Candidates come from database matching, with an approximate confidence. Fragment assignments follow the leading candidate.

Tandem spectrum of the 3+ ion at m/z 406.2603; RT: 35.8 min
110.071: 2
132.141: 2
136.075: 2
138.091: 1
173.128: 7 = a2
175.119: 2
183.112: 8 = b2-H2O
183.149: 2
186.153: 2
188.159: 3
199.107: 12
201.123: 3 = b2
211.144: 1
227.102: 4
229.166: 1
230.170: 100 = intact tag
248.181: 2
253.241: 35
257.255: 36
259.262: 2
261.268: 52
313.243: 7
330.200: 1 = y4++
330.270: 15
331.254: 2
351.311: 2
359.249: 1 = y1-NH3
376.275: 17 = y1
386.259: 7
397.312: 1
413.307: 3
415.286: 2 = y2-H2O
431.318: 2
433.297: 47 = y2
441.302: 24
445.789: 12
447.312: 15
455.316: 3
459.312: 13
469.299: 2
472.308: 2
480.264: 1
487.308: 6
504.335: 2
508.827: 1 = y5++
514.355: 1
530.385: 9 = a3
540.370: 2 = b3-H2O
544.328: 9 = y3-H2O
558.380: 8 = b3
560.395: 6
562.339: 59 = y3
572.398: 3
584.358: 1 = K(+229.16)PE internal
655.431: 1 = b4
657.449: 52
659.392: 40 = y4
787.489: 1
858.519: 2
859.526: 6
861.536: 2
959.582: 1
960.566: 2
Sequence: VTK(+229.16)PEGK(+229.16)
Assignment confidence: 0.99
Modified residues: a TMT 6/10/11-plex tag on K3 and a TMT 6/10/11-plex tag on K7 | Monoisotopic mass: 1215.7593 Da | Mass error: -0.2 ppm | Bond coverage: 5 of 6 | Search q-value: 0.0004 | Protein match: Template-activating factor I (MGAL_10B048940, A0A8B6HGW7) | Location: 16-22 | Measured neutral mass: 1215.759 Da

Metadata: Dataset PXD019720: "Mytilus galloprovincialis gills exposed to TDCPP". Sample source (organism): Mytilus galloprovincialis. Conditions of this sample: run type: fraction series; material: gills; mixed conditions: control, solvent control (acetone) and TDCPP 10 µg/L at 7 and 28 days; extract: high pH reversed-phase peptide fraction; fraction: fraction 4. Proteins were cut into peptides with trypsin. The mass spectrometer used for acquisition was LTQ Orbitrap Elite.